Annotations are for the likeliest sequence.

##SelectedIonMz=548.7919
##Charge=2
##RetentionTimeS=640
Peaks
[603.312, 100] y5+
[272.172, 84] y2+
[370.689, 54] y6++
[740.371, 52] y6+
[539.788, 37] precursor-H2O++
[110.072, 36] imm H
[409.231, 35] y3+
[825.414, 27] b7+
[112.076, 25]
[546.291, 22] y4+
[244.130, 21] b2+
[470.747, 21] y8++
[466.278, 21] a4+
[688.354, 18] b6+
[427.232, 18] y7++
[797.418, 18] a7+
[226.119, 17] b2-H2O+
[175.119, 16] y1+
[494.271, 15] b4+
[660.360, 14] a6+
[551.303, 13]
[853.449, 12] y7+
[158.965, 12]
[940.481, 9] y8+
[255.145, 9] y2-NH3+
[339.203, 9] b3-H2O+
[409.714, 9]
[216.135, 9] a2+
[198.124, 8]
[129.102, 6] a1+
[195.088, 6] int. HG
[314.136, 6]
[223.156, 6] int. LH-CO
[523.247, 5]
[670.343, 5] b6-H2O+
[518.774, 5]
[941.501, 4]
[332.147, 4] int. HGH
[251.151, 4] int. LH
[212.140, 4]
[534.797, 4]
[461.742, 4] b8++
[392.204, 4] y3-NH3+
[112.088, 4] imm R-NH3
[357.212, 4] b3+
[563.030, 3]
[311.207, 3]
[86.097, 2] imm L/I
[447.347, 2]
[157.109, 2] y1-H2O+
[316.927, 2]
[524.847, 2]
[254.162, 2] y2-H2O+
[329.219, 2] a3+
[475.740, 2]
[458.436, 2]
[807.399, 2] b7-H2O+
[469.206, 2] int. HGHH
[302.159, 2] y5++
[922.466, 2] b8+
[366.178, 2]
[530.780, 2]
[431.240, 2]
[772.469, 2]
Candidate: [Formyl]-KSLHGHHPR (confidence 45%); K[Formyl]SLHGHHPR (confidence 45%)
The site of the modification is ambiguous.
Measured neutral mass: 1095.569 Da

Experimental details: The sample was prepared from Homo sapiens. Recorded for this sample: strain: HEK293T; material: cells; extract: GST-linear TUBE pulldown, in-gel tryptic digest. Digestion protease: trypsin. How were the spectra acquired? On Q Exactive, using HCD.